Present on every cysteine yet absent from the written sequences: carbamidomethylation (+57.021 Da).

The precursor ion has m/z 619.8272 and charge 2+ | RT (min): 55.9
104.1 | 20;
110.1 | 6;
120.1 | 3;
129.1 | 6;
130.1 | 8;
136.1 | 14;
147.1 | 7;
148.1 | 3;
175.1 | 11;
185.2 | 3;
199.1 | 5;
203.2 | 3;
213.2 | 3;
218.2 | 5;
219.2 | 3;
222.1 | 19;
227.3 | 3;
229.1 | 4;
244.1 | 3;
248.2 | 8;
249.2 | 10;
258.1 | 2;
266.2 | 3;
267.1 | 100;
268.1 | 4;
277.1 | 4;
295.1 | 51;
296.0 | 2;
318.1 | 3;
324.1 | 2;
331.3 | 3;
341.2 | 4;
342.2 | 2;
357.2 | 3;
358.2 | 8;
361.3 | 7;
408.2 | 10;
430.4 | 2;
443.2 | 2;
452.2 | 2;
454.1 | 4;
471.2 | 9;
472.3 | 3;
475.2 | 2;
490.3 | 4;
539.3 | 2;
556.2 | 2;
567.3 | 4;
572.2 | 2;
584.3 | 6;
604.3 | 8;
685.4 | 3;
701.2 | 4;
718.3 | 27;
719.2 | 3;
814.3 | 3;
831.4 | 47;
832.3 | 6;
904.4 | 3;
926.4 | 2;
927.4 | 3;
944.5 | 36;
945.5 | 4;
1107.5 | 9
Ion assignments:
ion	m/z
y1	147.1
y2	248.2
y3	361.3
y4	490.3
y5	604.3
y6	718.3
y7	831.4
y8	944.5
y9	1107.5
b2	295.1
b3	408.2
y1-H2O	129.1
y1-NH3	130.1
y6-NH3	701.2
y8-H2O	926.4
y8-NH3	927.4
b2-H2O	277.1
a2	267.1
imm Y	136.1
y6 iso1	719.2
y7 iso1	832.3
y8 iso1	945.5
Proposed peptides:
1) MYILNNELTK - 99%
Error: +1.8 ppm | Backbone bonds with an ion: 9 of 9 | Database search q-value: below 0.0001 | Protein match: Uncharacterized protein (SPN3US_0135, G5DEM8) | Order not shown by the fragments: none

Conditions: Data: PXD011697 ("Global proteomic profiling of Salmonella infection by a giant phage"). Source species: Salmonella phage SPN3US. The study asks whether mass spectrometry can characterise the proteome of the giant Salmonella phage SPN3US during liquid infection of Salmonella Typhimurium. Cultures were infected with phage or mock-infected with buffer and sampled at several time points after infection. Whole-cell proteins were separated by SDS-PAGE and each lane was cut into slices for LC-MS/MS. The sample: material: cells; medium: M9CA medium with glucose. Peptides were produced with trypsin as the protease. MS used: Orbitrap Fusion Lumos. Fragment m/z values are accurate only to about 0.5.